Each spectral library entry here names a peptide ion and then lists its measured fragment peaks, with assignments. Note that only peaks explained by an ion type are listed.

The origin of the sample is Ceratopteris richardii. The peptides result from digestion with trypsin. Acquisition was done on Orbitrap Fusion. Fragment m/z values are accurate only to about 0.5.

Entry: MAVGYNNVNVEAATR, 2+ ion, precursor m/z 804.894
(547.18, 18.4) y5,
(704.05, 43.3) y13 2+,
(732.18, 10.1) b7-H2O,
(733.21, 11.0) b7-NH3,
(760.33, 36.9) y7,
(795.98, 100.0) prec-H2O 2+,
(859.51, 17.2) y8,
(860.51, 9.5) y8 isotope,
(973.40, 19.7) y9,
(1034.42, 12.3) a10,
(1087.43, 31.9) y10,
(1088.57, 20.0) y10 isotope,
(1250.63, 9.6) y11,
(1307.52, 21.8) y12
Confidence: high

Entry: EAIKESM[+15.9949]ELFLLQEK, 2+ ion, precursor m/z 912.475
(386.17, 6.7) y3-H2O,
(387.17, 8.4) y3-NH3,
(404.29, 6.8) y3,
(517.37, 15.0) y4,
(571.31, 7.7) b5,
(756.08, 18.8) y12 2+,
(760.40, 7.2) y6-NH3,
(777.51, 12.8) y6,
(847.89, 8.9) y14 2+,
(903.63, 100.0) prec-H2O 2+,
(1019.65, 9.9) y8,
(1020.54, 7.0) y8 isotope,
(1253.58, 24.4) y10,
(1254.64, 12.5) y10 isotope,
(1307.73, 9.1) b11,
(1364.60, 6.7) y11-H2O,
(1382.60, 23.9) y11,
(1383.61, 14.9) y11 isotope
Confidence: high

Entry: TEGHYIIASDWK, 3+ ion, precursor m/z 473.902
(231.06, 11.1) b2,
(303.73, 10.4) y5 2+,
(333.18, 51.1) y2,
(342.27, 14.9) b6-H2O 2+,
(351.33, 26.1) b6 2+ or y6-H2O 2+,
(360.24, 17.4) y6 2+,
(398.83, 16.9) b7-H2O 2+,
(407.80, 25.4) b7 2+ or y7-H2O 2+,
(425.12, 4.3) b4,
(434.36, 16.9) b8-H2O 2+ or y11-H2O 3+,
(443.33, 16.6) b8 2+,
(448.15, 8.6) y3,
(498.30, 5.5) y8 2+,
(535.28, 52.1) y4,
(536.25, 10.0) y4 isotope,
(544.39, 34.8) b10 2+,
(588.21, 10.1) b5,
(595.40, 100.0) y10 2+,
(606.25, 77.3) y5,
(607.23, 24.6) y5 isotope,
(650.82, 6.2) y11-H2O 2+,
(659.96, 12.8) y11 2+,
(683.36, 6.7) b6-H2O,
(701.26, 41.9) b6,
(702.27, 18.4) b6 isotope,
(719.32, 39.8) y6,
(720.33, 13.8) y6 isotope,
(814.30, 19.4) b7,
(815.30, 9.6) b7 isotope,
(885.35, 4.0) b8
Confidence: high

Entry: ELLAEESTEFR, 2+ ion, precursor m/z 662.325
(322.21, 17.2) y2,
(338.16, 27.1) b3-H2O,
(356.17, 20.7) b3,
(409.25, 33.3) b4-H2O,
(427.14, 15.9) b4,
(451.28, 14.7) y3,
(541.41, 32.3) y9 2+,
(556.23, 24.7) b5,
(621.28, 22.7) y5-H2O,
(639.36, 65.3) y5,
(653.04, 76.7) prec-H2O 2+,
(768.31, 78.2) y6,
(769.23, 27.7) y6 isotope,
(897.35, 100.0) y7,
(898.31, 19.0) y7 isotope,
(968.43, 68.1) y8,
(969.30, 39.2) y8 isotope,
(1081.51, 23.8) y9
Confidence: high